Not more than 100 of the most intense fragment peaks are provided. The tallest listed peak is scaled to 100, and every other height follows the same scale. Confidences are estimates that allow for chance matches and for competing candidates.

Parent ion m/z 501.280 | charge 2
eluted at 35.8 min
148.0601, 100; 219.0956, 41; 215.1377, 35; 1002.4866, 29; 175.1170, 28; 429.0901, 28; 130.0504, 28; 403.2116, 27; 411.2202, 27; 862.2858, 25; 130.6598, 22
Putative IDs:
1. ELVSVAALAE	85%
Calculated mass: 1000.5441 Da
Intensity explained: 66%
Bond coverage: 3 of 9
Source protein: Dihydrofolate reductase HdrA (hdrA, P15093)
Observed mass: 1000.545 Da
Termini: one end was not made by the enzyme
Order taken from the database: E1-A6, A7-L8
Ion assignments: 130.0504 y1-H2O | 148.0601 y1 | 215.1377 a2 | 219.0956 y2 | 403.2116 y4 | 411.2202 b4-H2O

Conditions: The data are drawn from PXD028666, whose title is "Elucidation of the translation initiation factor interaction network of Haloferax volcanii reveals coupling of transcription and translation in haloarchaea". The sample analysed here came from Haloferax volcanii. The study maps the protein-protein interaction network of archaeal translation initiation factors and RNA polymerase subunits in Haloferax volcanii. N-terminally His6-tagged baits were overproduced in deletion or wild-type strains, affinity isolated under high salt, and co-isolated proteins identified by LC-MS/MS, with DHFR-overproducing and empty-vector strains as negative controls, in three biological replicates. Recorded for this sample: material: cytoplasmic extract, nickel affinity eluate; extract: His6-tag co-affinity isolation, tryptic digest. The peptides come from proteins digested with trypsin. Instrument: LTQ Orbitrap Velos (fragmentation by HCD).